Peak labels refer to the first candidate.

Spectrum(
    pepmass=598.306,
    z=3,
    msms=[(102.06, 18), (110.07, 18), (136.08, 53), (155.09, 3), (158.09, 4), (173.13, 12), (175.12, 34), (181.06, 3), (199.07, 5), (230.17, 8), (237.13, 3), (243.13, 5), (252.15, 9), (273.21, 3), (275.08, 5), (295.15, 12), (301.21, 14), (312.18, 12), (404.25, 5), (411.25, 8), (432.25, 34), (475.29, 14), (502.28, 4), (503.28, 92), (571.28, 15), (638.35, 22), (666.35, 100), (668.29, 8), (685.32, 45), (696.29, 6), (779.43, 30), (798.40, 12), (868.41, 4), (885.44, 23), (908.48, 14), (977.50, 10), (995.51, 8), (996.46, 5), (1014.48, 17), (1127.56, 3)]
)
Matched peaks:
mz,ion
175.12,y1 +R
312.18,y2 +H
411.25,y3 +V
571.28,y4 +C[Carbamidomethyl]
685.32,y5 +N
798.40,y6 +I
885.44,y7 +S
1014.48,y8 +E
1127.56,y9 +L
301.21,b1 +[TMT6plex]-A
432.25,b2 +M
503.28,b3 +A
666.35,b4 +Y
779.43,b5 +L
908.48,b6 +E
995.51,b7 +S
158.09,y1-NH3
295.15,y2-NH3
668.29,y5-NH3
868.41,y7-NH3
996.46,y8-H2O
977.50,b7-H2O
273.21,a1
404.25,a2
475.29,a3
638.35,a4
237.13,internal VH
243.13,internal LE
275.08,internal NC[Carbamidomethyl]
102.06,E immonium
110.07,H immonium
136.08,Y immonium
230.17,cleaved tag
Sequence: [TMT6plex]-AMAYLESINC[Carbamidomethyl]VHR, 0.99
Mods: a TMT 6/10/11-plex tag on the N-terminus and carbamidomethylation on C10
Chemical formula: C74[13C]4H126N21[15N]O22S2
Calculated monoisotopic mass: 1791.8963 Da
Matched intensity: 94%
Bond coverage: 12 of 12
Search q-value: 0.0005
Organism: Homo sapiens
Neutral mass: 1791.896 Da

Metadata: This one is from Homo sapiens. The peptides result from digestion with trypsin.